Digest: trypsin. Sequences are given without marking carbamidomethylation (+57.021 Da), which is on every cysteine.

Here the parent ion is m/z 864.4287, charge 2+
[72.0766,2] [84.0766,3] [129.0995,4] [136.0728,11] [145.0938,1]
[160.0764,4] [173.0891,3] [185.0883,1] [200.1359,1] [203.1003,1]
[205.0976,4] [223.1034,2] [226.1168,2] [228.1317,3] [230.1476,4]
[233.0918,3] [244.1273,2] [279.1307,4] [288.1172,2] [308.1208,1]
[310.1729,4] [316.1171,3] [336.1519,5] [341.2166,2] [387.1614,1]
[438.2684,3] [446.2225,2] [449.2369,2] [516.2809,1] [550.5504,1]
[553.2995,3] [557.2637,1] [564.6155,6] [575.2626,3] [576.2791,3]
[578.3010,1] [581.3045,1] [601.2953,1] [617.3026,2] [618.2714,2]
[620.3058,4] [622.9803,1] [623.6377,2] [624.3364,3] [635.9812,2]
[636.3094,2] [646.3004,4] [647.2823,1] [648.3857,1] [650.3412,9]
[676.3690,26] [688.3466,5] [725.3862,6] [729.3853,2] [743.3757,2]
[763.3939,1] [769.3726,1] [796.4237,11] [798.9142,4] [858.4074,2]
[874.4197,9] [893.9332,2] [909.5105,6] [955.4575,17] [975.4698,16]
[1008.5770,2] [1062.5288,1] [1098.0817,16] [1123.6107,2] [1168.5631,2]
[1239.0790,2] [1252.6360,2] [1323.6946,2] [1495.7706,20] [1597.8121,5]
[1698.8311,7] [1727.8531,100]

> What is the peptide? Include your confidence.
  MTTAAEDVLATADKYK, near certain, 99%

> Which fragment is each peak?
1727.8531 -> prec; 1495.7706 -> y14; 136.0728 -> immonium Y; 796.4237 -> y7; 909.5105 -> y8; 725.3862 -> y6; 798.9142 -> y15++; 205.0976 -> a2; 310.1729 -> y2; 624.3364 -> y5; 233.0918 -> b2; 316.1171 -> int. AED; 553.2995 -> y4; 438.2684 -> y3; 1252.6360 -> y11; 1008.5770 -> y9; 1323.6946 -> y12; 1123.6107 -> y10